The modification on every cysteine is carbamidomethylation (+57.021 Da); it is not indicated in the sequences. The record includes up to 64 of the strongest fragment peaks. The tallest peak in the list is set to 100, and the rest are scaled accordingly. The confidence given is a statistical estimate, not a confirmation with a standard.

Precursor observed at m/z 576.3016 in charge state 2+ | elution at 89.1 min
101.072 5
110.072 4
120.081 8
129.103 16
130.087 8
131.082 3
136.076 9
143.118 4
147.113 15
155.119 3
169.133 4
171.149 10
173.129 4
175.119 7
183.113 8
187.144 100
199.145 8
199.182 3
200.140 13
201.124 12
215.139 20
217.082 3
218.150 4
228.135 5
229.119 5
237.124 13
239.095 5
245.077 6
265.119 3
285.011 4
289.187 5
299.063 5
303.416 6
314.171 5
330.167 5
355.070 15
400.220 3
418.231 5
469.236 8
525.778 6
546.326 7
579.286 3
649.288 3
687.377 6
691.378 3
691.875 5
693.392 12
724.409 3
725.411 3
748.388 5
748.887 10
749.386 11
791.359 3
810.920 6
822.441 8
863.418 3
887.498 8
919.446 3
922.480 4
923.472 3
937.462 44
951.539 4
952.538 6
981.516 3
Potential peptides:
- TLDEFKEAAK (near certain)
Modifications: none | Theoretical neutral mass: 1150.5870 Da | Precursor mass error: +1.4 ppm | Bond coverage: 9 of 9 | Protein: Visinin-like protein 1 (VSNL1, P62760) | Neutral mass: 1150.589 Da
Fragment ions: 147.113 = y1; 218.150 = y2; 289.187 = y3; 418.231 = y4; 546.326 = y5; 693.392 = y6; 822.441 = y7; 937.462 = y8; 469.236 = y8 2+; 525.778 = y9 2+; 215.139 = b2; 330.167 = b3; 863.418 = b7; 129.103 = y1-H2O; 130.087 = y1-NH3; 200.140 = y2-H2O; 201.124 = y2-NH3; 400.220 = y4-H2O; 919.446 = y8-H2O; 187.144 = a2; 217.082 = int DE-CO; 229.119 = int LD; 245.077 = int DE; 120.081 = F immonium

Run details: Sample organism: Homo sapiens. Sample details: material: brain tissue; clinical group: idiopathic Parkinson's disease. Proteins were subjected to digestion with trypsin. The instrument was Q Exactive HF, and the fragmentation method was HCD.